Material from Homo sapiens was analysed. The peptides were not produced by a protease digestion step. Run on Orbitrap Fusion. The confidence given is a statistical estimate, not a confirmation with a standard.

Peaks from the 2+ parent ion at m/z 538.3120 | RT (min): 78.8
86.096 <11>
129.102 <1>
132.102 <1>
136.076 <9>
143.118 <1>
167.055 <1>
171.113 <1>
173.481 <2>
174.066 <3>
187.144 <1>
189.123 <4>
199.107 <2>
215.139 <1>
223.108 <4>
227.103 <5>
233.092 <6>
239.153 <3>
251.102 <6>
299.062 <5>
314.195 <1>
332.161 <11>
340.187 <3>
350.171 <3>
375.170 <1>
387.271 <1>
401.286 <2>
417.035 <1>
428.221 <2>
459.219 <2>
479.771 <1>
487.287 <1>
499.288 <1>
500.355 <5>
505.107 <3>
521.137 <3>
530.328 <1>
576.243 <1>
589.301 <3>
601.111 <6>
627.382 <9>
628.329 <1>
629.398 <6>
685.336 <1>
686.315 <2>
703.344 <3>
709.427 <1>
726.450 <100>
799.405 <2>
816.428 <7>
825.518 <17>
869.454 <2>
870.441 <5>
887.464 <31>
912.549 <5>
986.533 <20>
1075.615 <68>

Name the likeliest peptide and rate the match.
YSVPEILRV
Assignment confidence: firm

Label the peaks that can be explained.
86.096 imm(L/I)
136.076 imm(Y)
199.107 internal-PE-CO
223.108 a2+
227.103 internal-PE
233.092 b2-H2O+
251.102 b2+
332.161 b3-H2O+
340.187 internal-PEI
350.171 b3+
387.271 y3+
479.771 b8++
500.355 y4+
629.398 y5+
709.427 y6-NH3+
726.450 y6+
825.518 y7+
912.549 y8+
1075.615 parent+
Probable second peptide in the scan: TLM(ox)NLGGLAVA (2+), giving y2+ 189.123, b2+ 215.139, y6+ 487.287, b5+ 589.301, b7+ 703.344, b8+ 816.428, b9+ 887.464, b10+ 986.533